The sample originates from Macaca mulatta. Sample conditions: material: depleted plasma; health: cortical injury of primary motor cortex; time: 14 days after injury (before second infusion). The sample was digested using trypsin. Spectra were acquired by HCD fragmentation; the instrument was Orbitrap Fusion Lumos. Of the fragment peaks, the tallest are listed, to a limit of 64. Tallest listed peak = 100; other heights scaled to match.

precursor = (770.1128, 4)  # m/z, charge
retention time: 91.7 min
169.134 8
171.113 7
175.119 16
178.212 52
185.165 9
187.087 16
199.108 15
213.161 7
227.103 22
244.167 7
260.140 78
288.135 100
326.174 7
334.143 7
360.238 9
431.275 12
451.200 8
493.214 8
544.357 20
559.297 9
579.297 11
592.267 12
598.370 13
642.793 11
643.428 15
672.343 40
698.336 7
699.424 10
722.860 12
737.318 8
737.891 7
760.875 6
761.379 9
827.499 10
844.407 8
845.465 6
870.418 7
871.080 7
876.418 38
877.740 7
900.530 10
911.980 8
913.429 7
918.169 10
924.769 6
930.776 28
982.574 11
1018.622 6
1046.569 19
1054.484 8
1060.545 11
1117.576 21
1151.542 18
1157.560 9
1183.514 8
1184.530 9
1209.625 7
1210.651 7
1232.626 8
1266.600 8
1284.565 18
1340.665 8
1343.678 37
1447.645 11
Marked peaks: 175.119 is y1+; 360.238 is y3+; 431.275 is y4+; 544.357 is y5+; 643.428 is y6+; 900.530 is y8+; 1117.576 is y10+; 559.297 is y10++; 1343.678 is y12+; 672.343 is y12++; 722.860 is y13++; 1151.542 is y19++; 876.418 is y22+++; 930.776 is y23+++; 698.336 is y23++++; 288.135 is b2+; 451.200 is b3+; 260.140 is a2+; 171.113 is internal-TP-CO; 185.165 is internal-VL-CO; 199.108 is internal-TP; 213.161 is internal-VL; 227.103 is internal-PE; 326.174 is internal-PEV
Assignment: TWYPEVPRC[Carbamidomethyl]EWETPEGC[Carbamidomethyl]EQVLAGKR
ID confidence: high
Close rivals: none
Mods: carbamidomethylation on C9 and carbamidomethylation on C17 | Theoretical neutral mass: 3076.4171 Da | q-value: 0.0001